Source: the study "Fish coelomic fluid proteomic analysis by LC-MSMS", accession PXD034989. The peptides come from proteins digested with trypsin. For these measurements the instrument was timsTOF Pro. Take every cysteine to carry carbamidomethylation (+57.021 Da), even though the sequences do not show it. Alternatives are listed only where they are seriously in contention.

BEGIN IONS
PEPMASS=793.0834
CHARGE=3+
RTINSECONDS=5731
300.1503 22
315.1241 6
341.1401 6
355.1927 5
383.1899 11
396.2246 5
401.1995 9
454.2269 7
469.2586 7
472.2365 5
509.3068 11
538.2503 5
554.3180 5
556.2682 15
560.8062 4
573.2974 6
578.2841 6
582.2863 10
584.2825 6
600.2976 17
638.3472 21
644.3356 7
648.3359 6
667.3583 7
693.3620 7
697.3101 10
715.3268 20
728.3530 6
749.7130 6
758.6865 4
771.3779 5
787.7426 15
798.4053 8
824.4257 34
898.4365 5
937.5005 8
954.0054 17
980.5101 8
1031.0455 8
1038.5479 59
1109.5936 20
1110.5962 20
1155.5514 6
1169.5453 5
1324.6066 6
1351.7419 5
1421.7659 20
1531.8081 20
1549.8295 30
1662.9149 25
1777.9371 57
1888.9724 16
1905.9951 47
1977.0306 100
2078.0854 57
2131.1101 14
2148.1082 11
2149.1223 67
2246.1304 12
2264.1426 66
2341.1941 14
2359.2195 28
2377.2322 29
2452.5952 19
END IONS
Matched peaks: 509.3068 is y4 | 638.3472 is y5 +E | 824.4257 is y6 +W | 937.5005 is y7 +L | 469.2586 is y7(2+) | 1038.5479 is y8 +T | 1109.5936 is y9 +A | 1421.7659 is y12 +AQL | 1549.8295 is y13 +Q | 1662.9149 is y14 +L | 1777.9371 is y15 +D | 1905.9951 is y16 +Q | 1977.0306 is y17 +A | 2078.0854 is y18 +T | 693.3620 is y18(3+) | 2149.1223 is y19 +A | 2264.1426 is y20 +D | 300.1503 is b3 +LDA | 401.1995 is b4 +T | 472.2365 is b5 +A | 600.2976 is b6 +Q | 715.3268 is b7 +D | 1155.5514 is b11 | 667.3583 is y11-17(2+) | 1531.8081 is y13-18 | 1888.9724 is y16-17 | 980.5101 is y17-17(2+) | 1031.0455 is y18-17(2+) | 2131.1101 is y19-18 | 2246.1304 is y20-18 | 383.1899 is b4-18 | 454.2269 is b5-18 | 582.2863 is b6-18 | 697.3101 is b7-18 | 2377.2322 is prec | 1110.5962 is y9 13C
Possible sequences:
1. LDATAQDLQAQLATLWESFKK	near certain
Modifications: none
Molecular formula: C107H169N27O34
Monoisotopic mass: 2376.2325 Da
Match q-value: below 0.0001
Protein match: Apolipoprotein A-IV (LOC116047179, A0A8C9X325)
Location: 230-250